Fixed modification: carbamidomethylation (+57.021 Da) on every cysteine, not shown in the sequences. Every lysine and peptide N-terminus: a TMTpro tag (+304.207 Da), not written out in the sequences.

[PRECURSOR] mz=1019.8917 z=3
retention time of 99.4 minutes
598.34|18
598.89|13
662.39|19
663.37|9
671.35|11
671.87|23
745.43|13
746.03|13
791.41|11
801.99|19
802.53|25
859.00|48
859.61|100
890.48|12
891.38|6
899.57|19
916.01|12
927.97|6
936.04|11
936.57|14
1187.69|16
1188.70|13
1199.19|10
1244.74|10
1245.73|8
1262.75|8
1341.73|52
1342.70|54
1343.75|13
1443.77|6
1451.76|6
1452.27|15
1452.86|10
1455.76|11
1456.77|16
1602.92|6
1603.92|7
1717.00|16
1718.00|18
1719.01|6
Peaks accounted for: y(6)+ at 662.39 | y(7)+ at 791.41 | y(8)+ at 890.48 | y(11)+ at 1187.69 | y(12)+ at 1244.74 | y(13)+ at 1341.73 | y(13)++ at 671.35 | y(14)+ at 1455.76 | b(5)++ at 598.34 | b(6)+ at 1342.70 | b(7)++ at 745.43 | b(8)+ at 1602.92 | b(8)++ at 801.99 | b(9)+ at 1717.00 | b(11)++ at 936.04 | y(6)+ isotope at 663.37 | y(8)+ isotope at 891.38 | y(11)+ isotope at 1188.70 | y(12)+ isotope at 1245.73 | b(6)+ isotope at 1343.75 | b(8)+ isotope at 1603.92 | b(9)+ isotope at 1718.00
Proposed sequence: DDKLDFFLNPGPSLVEPAFATR 90%
Molecular formula: C129[13C]14H219N29[15N]4O40; Calculated mass: 3056.6468 Da; Explained intensity: 50%; Cleavages seen: 10 of 21; Source protein: GH64 domain-containing protein (KY5_7068c, A0A291QKP8); Residues: 124-145; Observed mass: 3056.653 Da; Order not fixed by the main ion series: D1-D5, P12-L14, P17-R22

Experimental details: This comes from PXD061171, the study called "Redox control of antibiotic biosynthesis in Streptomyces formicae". The sample material stems from Streptomyces formicae. Sample conditions: material: whole-cell biomass; medium: SFM agar; time: 5 days growth. Digested with trypsin. Precursors were fragmented using CID; instrument: Orbitrap Eclipse. Expect fragment mass errors of up to 0.5 m/z.